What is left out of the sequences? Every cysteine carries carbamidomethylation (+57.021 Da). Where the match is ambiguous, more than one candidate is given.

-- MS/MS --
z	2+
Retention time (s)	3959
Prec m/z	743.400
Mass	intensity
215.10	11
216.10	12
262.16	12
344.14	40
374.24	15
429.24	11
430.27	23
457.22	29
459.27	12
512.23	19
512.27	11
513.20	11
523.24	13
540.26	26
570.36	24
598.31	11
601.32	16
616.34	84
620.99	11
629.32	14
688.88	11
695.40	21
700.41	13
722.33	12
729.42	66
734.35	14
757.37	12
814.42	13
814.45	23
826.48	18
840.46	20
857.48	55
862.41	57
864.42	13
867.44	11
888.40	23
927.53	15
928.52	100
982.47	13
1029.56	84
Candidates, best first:
- VDQ[Deamidated]LTAQLADLAAR (confidence 0.98)
Modifications: deamidation on Q3
Matched intensity: 59%
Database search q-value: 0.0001
Taxon: Homo sapiens
Assignments:
b2 215.10
b3 344.14
a4 429.24
y4 430.27
b4 457.22
b5-H2O 540.26
a6 601.32
y6 616.34
b6 629.32
y7 729.42
b7 757.37
y8-NH3 840.46
y8 857.48
y9 928.52
y10 1029.56

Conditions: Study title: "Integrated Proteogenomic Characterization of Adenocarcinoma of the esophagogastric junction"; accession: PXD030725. The sample was taken from Homo sapiens. Experimental condition: material: esophagogastric junction tissue. The proteins had been digested by trypsin. What were the spectra measured on? autoflex.